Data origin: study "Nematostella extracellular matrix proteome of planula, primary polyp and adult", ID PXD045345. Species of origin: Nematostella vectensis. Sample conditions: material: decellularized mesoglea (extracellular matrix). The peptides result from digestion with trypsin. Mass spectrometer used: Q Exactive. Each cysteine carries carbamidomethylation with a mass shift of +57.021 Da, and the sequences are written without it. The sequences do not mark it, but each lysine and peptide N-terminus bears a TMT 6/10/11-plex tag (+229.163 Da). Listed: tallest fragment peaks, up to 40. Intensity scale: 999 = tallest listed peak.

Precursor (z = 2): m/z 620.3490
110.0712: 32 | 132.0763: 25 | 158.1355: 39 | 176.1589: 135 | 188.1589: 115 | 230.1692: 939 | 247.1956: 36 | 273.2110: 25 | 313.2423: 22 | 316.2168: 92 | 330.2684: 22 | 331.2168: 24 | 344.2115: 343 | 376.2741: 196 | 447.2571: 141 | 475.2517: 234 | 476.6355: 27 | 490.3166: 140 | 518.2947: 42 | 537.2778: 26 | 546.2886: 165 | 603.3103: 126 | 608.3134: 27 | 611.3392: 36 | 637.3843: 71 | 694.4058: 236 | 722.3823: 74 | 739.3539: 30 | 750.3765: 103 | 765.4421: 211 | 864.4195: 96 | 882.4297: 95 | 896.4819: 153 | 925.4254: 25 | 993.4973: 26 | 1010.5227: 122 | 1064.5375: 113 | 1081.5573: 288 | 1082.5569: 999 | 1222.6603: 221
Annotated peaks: 376.2741 y1; 490.3166 y2; 637.3843 y3; 694.4058 y4; 765.4421 y5; 896.4819 y6; 344.2115 b1; 475.2517 b2; 546.2886 b3; 603.3103 b4; 750.3765 b5; 864.4195 b6; 316.2168 a1; 447.2571 a2; 518.2947 a3; 722.3823 a5; 611.3392 prec-H2O^2; 230.1692 whole tag
Peptide: NMAGFNK - 0.99
PTMs: only the fixed ones
Precursor mass error: -1.0 ppm
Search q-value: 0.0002
Organism: Nematostella vectensis
Neutral mass: 1238.683 Da
Order not fixed by the main ion series: none